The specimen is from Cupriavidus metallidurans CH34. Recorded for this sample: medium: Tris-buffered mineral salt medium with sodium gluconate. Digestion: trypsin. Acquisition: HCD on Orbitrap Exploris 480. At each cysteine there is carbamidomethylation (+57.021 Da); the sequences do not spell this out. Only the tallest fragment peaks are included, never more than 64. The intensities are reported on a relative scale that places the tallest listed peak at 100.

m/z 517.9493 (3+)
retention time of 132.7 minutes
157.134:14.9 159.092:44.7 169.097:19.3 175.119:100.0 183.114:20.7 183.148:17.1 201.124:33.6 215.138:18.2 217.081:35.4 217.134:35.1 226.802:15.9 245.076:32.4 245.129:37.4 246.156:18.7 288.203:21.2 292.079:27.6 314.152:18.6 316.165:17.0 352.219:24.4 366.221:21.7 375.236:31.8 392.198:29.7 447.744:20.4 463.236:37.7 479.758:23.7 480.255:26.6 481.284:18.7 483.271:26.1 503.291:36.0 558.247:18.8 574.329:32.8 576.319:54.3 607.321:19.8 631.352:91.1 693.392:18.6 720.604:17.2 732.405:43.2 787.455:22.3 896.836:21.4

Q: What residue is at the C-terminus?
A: Arginine, R.

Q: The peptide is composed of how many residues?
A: Peptide length = 14 residues.

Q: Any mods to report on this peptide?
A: No.

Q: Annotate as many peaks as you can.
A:
| m/z | ion |
|---|---|
| 169.097 | internal AP |
| 175.119 | y1 |
| 183.114 | internal SL-H2O |
| 183.148 | a2 |
| 201.124 | internal SL |
| 217.134 | internal PF-CO |
| 245.129 | internal PF |
| 288.203 | y2 |
| 316.165 | internal FAP |
| 375.236 | y3 |
| 392.198 | internal PFF |
| 463.236 | internal PFFA |
| 479.758 | y9-H2O++ |
| 480.255 | y9-NH3++ |
| 503.291 | y4 |
| 574.329 | y5 |
| 576.319 | b5 |
| 631.352 | y6 |
| 732.405 | y7 |

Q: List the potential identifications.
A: {"IPFFAPFTGAQSLR": "99%"}

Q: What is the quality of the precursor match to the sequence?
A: The calculated value is m/z 517.9488, and the resulting error is +1.0 ppm.

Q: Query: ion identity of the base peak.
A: What appears at m/z 175.119 is y1, namely the last residue (R), charge 1+.

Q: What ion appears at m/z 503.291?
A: m/z 503.291 = y4; the last 4 residues (QSLR), charge 1+.